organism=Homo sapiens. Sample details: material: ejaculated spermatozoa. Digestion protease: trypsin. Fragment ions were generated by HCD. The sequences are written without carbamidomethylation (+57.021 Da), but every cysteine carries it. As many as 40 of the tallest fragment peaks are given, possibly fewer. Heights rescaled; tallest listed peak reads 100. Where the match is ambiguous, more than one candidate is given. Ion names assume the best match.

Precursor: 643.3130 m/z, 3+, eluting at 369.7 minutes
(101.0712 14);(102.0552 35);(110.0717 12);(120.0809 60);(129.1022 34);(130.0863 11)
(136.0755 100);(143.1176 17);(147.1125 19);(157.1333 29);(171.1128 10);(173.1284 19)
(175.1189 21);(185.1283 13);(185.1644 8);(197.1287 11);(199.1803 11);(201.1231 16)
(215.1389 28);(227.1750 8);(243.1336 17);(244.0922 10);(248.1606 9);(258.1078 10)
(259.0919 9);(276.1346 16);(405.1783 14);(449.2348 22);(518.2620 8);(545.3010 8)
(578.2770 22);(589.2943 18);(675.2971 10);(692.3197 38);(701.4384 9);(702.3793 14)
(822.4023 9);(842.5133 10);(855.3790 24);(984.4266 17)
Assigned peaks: y(1) +K = 147.11, y(2) +T = 248.16, y(4) +SN = 449.23, y(5) +E = 578.28, y(6) +N = 692.32, y(7) +Y = 855.38, y(8) +E = 984.43, b(2) +AL = 185.13, b(5) +FQE = 589.29, b(6) +I = 702.38, y(1)-H2O = 129.10, y(1)-NH3 = 130.09, y(6)-NH3 = 675.30, a(2) = 157.13, internal IL-CO = 199.18, internal EI-CO = 215.14, internal IL = 227.18, internal EI = 243.13, internal NE = 244.09, internal QE = 258.11, internal EE = 259.09, internal FQ = 276.13, internal FQE = 405.18, internal LFQE = 518.26, immonium Q = 101.07, immonium E = 102.06, immonium F = 120.08, immonium Y = 136.08
Proposed peptide: ALFQEILEEYNESNTK
Est. probability: 99%
Modifications: none
Formula: C85H130N20O31
Share of listed intensity explained: 80%
Bonds covered: 10 of 15
Neutral mass: 1926.917 Da
Residues whose order the peaks leave open: A1-L2, F3-E5, L7-E8, S13-N14